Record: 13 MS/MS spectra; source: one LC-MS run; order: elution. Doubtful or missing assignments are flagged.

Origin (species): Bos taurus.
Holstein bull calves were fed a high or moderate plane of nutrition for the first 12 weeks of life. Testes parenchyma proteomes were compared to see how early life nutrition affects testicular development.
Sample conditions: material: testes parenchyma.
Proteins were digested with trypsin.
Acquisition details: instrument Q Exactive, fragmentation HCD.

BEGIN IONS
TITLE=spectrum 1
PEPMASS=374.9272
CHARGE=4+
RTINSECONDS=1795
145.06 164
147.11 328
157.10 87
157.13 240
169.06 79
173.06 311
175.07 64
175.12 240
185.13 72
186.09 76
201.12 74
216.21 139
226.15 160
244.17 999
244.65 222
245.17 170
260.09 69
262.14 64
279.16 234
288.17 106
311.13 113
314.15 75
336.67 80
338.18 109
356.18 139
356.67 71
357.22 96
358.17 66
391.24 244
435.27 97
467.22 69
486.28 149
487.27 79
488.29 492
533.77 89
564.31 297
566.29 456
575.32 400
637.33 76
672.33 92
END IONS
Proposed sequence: unidentified
Neutral mass: 1495.680 Da

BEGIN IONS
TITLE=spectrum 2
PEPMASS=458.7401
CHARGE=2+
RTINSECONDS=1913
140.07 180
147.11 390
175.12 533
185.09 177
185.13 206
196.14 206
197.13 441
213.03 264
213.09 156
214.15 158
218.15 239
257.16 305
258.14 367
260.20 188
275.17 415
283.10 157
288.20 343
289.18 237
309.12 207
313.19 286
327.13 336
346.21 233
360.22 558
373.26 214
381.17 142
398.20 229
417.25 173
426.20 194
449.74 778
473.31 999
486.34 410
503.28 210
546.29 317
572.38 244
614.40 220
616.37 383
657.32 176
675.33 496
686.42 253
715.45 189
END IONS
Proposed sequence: QLEEELR
Chance of being right: 0.85
Alternative assignments: none
Precursor error: -0.6 ppm
Neutral mass: 915.466 Da
Peak identities: 175.12 y1, 288.20 y2, 417.25 y3, 546.29 y4, 675.33 y5, 657.32 y5-H2O, 214.15 a2, 449.74 precursor-H2O^2

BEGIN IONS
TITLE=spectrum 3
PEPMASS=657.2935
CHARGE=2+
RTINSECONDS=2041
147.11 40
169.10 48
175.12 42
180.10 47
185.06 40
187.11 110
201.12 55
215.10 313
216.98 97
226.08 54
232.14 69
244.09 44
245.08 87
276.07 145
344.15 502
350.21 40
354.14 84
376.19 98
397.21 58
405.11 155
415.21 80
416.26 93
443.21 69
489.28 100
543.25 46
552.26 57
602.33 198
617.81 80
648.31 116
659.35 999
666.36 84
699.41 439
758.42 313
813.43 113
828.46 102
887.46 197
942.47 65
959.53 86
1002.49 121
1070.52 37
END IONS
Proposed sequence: unassigned
Neutral mass: 1312.572 Da

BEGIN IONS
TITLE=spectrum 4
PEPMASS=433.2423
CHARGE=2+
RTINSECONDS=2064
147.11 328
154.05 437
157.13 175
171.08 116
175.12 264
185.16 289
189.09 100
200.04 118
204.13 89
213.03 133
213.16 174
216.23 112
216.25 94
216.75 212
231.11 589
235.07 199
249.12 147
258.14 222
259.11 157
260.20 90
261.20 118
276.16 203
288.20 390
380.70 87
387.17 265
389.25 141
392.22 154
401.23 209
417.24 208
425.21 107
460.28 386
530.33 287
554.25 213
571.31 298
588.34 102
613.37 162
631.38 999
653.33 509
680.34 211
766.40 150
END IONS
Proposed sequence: VLVESYR
Chance of being right: 0.90
Alternative assignments: none
Precursor error: -0.5 ppm
Source protein: Nucleoredoxin (NXN, A6QLU8)
Protein positions: 214-220
Neutral mass: 864.470 Da
Peak identities: 175.12 y1, 425.21 y3, 554.25 y4, 653.33 y5, 766.40 y6, 213.16 b2, 185.16 a2

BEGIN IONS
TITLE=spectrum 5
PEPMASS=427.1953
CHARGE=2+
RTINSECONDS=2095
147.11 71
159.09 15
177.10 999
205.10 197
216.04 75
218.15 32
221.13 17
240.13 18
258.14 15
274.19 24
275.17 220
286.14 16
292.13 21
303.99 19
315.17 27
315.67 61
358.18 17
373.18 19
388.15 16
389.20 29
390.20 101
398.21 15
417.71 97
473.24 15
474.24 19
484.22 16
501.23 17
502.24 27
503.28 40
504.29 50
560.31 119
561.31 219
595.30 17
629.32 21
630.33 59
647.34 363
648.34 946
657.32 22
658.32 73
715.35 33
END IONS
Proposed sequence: unassigned
Neutral mass: 852.376 Da
Some peaks fit a peptide that may have been co-isolated: GFSGLDGAK, 2+, precursor 426.22. Ions: 147.11 y1, 205.10 b2, 218.15 y2, 275.17 y3, 292.13 b3, 390.20 y4, 503.28 y5, 560.31 y6, 647.34 y7

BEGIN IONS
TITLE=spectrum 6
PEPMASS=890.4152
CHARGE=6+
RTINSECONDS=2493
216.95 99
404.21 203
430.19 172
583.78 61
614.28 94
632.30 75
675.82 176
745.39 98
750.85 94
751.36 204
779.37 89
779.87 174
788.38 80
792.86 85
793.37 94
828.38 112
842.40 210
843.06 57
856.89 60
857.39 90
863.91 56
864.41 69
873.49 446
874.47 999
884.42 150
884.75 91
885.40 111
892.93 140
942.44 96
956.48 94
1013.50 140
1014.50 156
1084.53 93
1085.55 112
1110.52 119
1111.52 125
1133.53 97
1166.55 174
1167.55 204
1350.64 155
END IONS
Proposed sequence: none found
Neutral mass: 5336.448 Da

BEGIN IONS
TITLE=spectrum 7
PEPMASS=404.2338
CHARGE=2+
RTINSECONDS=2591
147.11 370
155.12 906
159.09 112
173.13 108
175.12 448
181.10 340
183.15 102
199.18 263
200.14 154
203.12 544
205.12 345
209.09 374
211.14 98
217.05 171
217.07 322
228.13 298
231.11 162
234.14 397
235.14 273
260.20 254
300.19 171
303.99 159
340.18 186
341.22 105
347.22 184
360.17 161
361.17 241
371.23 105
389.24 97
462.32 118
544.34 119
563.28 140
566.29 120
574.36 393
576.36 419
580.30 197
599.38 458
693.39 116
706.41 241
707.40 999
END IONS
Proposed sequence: no reliable match
Neutral mass: 806.453 Da

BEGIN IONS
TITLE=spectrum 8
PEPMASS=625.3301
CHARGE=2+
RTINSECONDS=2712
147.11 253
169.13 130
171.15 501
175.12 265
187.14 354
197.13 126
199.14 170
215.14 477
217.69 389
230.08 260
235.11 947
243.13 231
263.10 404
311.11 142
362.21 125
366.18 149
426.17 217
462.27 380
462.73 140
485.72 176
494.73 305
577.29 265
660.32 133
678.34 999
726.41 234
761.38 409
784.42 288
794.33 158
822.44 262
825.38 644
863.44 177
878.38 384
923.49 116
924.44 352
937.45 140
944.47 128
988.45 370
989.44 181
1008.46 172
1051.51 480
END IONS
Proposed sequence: not identified
Neutral mass: 1248.646 Da

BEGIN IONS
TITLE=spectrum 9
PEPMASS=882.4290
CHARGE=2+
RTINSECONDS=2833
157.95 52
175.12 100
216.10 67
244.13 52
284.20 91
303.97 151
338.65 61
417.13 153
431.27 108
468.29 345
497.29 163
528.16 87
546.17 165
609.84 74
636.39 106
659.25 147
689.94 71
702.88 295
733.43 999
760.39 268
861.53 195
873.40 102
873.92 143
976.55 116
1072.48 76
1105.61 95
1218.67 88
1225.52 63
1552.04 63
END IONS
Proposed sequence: not identified
Neutral mass: 1762.843 Da

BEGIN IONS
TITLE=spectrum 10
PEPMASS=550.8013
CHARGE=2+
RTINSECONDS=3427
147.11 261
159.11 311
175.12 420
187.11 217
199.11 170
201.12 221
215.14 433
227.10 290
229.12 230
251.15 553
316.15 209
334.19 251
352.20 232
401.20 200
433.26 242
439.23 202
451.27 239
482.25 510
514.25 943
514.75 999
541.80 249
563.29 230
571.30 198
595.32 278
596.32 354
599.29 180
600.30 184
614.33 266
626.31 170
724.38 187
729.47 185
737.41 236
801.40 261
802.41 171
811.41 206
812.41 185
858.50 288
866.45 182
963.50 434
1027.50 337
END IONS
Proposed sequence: none found
Neutral mass: 1099.588 Da
Some peaks fit a peptide that may have been co-isolated: LHTVYQSVELPETHQM(ox)LR, 4+, precursor 550.03. Ions: 175.12 y1, 251.15 b2, 352.20 b3, 451.27 b4, 563.29 y4, 614.33 b5, 1027.50 y8

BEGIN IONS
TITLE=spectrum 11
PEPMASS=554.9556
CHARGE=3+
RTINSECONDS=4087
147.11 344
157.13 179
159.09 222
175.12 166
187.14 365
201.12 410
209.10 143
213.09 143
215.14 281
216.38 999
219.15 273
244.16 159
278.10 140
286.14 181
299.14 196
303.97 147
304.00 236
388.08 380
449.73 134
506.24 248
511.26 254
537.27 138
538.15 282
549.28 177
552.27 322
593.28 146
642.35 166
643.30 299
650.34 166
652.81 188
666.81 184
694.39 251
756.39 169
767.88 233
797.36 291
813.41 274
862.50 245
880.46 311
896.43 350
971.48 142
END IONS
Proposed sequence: no peptide assigned
Neutral mass: 1661.845 Da

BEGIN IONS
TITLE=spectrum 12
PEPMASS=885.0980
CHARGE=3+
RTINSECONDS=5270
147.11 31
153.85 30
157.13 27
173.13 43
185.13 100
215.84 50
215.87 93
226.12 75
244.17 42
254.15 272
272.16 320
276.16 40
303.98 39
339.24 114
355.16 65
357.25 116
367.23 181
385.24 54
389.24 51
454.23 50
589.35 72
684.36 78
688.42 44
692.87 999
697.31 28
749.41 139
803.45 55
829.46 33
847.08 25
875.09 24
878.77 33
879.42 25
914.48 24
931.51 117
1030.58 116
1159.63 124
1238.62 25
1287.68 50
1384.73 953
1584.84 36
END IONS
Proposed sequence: unknown
Neutral mass: 2652.272 Da

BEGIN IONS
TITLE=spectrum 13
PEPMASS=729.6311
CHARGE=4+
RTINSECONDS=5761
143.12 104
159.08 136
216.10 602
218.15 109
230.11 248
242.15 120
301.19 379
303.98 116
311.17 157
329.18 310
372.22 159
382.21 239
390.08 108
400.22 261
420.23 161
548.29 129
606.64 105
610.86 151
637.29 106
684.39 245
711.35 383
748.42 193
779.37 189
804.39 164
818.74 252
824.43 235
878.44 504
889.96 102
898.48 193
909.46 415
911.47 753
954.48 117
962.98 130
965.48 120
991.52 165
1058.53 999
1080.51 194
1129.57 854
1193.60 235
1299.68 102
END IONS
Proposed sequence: no peptide assigned
Neutral mass: 2914.495 Da
Some peaks fit a peptide that may have been co-isolated: SAGLAFSLYQAMAK, 2+, precursor 729.38. Ions: 159.08 b2, 216.10 b3, 218.15 y2, 329.18 b4, 400.22 b5, 420.23 y4, 548.29 y5, 711.35 y6, 824.43 y7, 911.47 y8, 1058.53 y9, 1129.57 y10, 1299.68 y12